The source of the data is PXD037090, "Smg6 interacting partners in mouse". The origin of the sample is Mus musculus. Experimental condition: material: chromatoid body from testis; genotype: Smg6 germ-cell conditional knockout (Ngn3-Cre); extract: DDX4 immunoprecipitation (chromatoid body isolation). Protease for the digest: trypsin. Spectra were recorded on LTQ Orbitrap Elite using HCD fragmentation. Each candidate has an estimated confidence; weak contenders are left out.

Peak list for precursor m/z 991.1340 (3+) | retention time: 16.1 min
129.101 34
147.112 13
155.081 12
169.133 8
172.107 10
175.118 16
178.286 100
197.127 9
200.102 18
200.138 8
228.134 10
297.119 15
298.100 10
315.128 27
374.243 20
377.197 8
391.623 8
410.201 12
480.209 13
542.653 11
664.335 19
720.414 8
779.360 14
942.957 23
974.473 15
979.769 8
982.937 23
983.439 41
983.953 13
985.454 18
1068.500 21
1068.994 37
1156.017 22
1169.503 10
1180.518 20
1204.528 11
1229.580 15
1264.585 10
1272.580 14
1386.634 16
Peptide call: QADLSFSSPVEMKNEKSEEEQSSASVK
Confidence in the match: probable
Modifications: none
Chemical formula: C123H199N33O50S
Precursor mass error: +1.3 ppm
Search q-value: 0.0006
Protein match: Heterogeneous nuclear ribonucleoproteins C1/C2 (Hnrnpc, Q9Z204)
Order not fixed by the main ion series: Q1-A2, S5-S8, P9-K16, S17-E19, E20-V26
Annotation: 129.101 (y1-H2O+) | 147.112 (y1+) | 172.107 (a2+) | 200.102 (b2+) | 297.119 (b3-H2O+) | 298.100 (b3-NH3+) | 315.128 (b3+) | 410.201 (b4-H2O+) | 985.454 (p-NH3+++) | 1068.500 (y19++) | 1068.994 (b19++) | 1180.518 (y11+) | 1272.580 (y23++) | 1386.634 (y25++)